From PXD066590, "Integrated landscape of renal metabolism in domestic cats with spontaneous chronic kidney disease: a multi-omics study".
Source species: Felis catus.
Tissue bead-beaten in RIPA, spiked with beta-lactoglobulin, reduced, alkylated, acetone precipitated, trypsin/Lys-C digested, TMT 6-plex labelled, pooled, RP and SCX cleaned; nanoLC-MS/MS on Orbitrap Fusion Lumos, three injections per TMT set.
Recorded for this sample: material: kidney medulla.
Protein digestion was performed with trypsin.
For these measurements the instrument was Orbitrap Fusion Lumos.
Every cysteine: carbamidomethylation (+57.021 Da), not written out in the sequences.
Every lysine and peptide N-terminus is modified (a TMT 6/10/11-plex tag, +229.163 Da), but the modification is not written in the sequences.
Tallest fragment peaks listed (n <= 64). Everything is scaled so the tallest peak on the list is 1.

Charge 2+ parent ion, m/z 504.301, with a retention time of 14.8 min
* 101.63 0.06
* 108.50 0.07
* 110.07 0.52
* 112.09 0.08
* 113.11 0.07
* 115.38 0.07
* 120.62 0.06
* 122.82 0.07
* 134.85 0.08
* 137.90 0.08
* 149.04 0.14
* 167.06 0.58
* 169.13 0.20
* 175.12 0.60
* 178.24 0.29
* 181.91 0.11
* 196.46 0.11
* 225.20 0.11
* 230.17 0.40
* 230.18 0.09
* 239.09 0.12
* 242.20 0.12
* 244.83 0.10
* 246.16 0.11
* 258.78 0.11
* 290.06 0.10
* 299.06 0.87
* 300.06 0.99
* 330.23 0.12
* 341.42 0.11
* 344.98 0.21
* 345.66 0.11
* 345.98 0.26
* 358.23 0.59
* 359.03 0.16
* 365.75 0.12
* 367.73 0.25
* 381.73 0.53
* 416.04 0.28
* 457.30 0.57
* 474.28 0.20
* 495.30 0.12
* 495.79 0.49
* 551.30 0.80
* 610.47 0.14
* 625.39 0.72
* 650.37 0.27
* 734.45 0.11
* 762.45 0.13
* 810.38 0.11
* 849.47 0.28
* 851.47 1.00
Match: QVPAHAR
Probability correct: 0.90
Competing matches: none found
PTMs: only the fixed ones
Theoretical neutral mass: 1006.5875 Da
Explained intensity: 44%
Cleavages seen: 5 of 6
Observed mass: 1006.587 Da
Stretches of unproven order: P3-A4
Peak labels:
- y5, 551.30
- b4, 625.39
- y1, 175.12
- b1, 358.23
- b2, 457.30
- b5^2+, 381.73
- Imm-H, 110.07
- precursor-17^2+, 495.79
- intact tag, 230.17
- y6, 650.37
- b5, 762.45
- precursor-18^2+, 495.30
- a1, 330.23
- y2, 246.16
- a5, 734.45
- Imm-R-17, 112.09